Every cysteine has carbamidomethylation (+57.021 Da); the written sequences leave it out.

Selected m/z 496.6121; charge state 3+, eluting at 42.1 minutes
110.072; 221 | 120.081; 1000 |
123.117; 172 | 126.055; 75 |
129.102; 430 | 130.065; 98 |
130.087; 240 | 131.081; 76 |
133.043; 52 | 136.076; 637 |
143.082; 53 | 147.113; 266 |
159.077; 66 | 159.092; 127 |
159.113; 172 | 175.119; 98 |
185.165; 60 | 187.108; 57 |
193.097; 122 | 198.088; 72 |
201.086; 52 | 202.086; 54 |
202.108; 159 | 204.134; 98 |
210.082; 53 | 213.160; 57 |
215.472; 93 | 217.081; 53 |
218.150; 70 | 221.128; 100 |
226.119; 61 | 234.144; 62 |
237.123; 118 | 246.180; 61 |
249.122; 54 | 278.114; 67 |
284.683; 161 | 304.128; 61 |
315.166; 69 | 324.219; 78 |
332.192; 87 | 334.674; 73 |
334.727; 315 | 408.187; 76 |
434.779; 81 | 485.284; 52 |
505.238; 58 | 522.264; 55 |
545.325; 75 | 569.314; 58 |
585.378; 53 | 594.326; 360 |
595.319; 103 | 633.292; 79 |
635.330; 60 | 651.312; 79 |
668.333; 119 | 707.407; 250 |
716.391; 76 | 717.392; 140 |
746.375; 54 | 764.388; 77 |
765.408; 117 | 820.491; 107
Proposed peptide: (ac)-QGKSPQLLVYNAK (80%)
Matched peaks: y1-H2O at 129.102, y1-NH3 at 130.087, immonium Y at 136.076, a1 at 143.082, y1 at 147.113, y2 at 218.150, y3-NH3 at 315.166, y3 at 332.192, b6^2 at 334.674, b5-H2O at 522.264, y5 at 594.326, b6-NH3 at 651.312, b6 at 668.333, y6 at 707.407, b7-NH3 at 764.388, y7 at 820.491

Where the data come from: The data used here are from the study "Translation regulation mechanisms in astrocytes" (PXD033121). Material from Mus musculus was analysed. Brain homogenate TRAP with anti-GFP magnetic beads after bead and IgG pre-clearing, KCl washes, Laemmli elution, SDS-PAGE single gel slice, in-gel trypsin/Lys-C digestion, label-free LC-MS/MS on Q Exactive HF-X. Cleavage enzyme: trypsin. Fragmented by HCD.